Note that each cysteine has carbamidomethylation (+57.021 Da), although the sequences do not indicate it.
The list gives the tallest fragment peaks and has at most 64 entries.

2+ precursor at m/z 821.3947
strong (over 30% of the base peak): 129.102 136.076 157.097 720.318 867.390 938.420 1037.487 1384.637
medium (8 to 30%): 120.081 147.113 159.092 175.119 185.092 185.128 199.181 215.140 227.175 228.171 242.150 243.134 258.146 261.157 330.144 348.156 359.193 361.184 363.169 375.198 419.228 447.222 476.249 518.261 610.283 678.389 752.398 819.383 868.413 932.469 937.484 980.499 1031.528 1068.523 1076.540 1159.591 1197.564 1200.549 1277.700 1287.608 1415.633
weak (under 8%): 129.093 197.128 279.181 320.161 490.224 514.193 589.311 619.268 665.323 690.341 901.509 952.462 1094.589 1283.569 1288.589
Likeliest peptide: [Carbamyl]-ITPSYVAFTEEGER
Certainty: very likely, 90%
PTMs: carbamylation on the N-terminus | Elemental formula: C72H108N18O26 | Calculated monoisotopic mass: 1640.7682 Da | Explained intensity: 58% | Backbone bonds with an ion: 11 of 13 | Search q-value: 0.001 | Protein: Endoplasmic reticulum chaperone BIP (NEMVEDRAFT_v1g216823, A7SSL5) | Location: 66-79 | Species: Nematostella vectensis | Neutral mass: 1640.775 Da
Fragment matches:
  120.081 imm(F)
  129.102 a1
  136.076 imm(Y)
  157.097 b1
  175.119 y1
  185.092 int. PS
  258.146 b2
  320.161 int. AFT
  330.144 int. PSY-H2O
  348.156 int. PSY
  361.184 y3
  419.228 int. VAFT
  447.222 int. PSYV
  490.224 y4
  518.261 int. PSYVA
  619.268 y5
  720.318 y6
  867.390 y7
  938.420 y8
  1037.487 y9
  1200.549 y10
  1384.637 y12

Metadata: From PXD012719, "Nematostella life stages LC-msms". Sample species: Nematostella vectensis. The protease here was trypsin. Which instrument? Q Exactive. Note that fragments of known charge are reported as if singly charged.